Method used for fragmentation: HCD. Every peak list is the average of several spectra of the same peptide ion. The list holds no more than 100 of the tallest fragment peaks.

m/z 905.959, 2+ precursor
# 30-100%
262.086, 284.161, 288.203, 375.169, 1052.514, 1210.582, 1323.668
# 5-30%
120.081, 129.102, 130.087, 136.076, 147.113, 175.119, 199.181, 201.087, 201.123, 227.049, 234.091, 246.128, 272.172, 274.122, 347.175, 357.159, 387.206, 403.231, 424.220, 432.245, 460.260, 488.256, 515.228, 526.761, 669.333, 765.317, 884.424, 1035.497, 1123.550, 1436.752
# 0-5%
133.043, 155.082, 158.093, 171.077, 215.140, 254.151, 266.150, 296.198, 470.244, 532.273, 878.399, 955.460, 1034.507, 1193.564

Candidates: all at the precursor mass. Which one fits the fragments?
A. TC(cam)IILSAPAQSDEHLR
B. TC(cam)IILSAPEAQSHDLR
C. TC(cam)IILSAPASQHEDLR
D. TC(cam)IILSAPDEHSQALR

TC(cam)IILSAPASQHEDLR, option C.

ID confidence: almost certain
Annotated peaks: 262.086 (b2) | 1052.514 (y9) | 375.169 (b3) | 1210.582 (y11) | 288.203 (y2) | 1323.668 (y12) | 1123.550 (y10) | 175.119 (y1) | 488.256 (b4) | 1436.752 (y13) | 234.091 (a2) | 274.122 (internal C(cam)I) | 387.206 (internal C(cam)II) | 460.260 (a4) | 403.231 (y3) | 246.128 (internal C(cam)I-28) | 201.123 (internal LS) | 669.333 (y5) | 526.761 (y9^2+) | 884.424 (y7) | 357.159 (b3-18) | 347.175 (a3) | 955.460 (y8) | 470.244 (b4-18) | 1034.507 (y9-18) | 1193.564 (y11-17) | 532.273 (y4) | 133.043 (immonium C(cam)) | 158.093 (y1-17)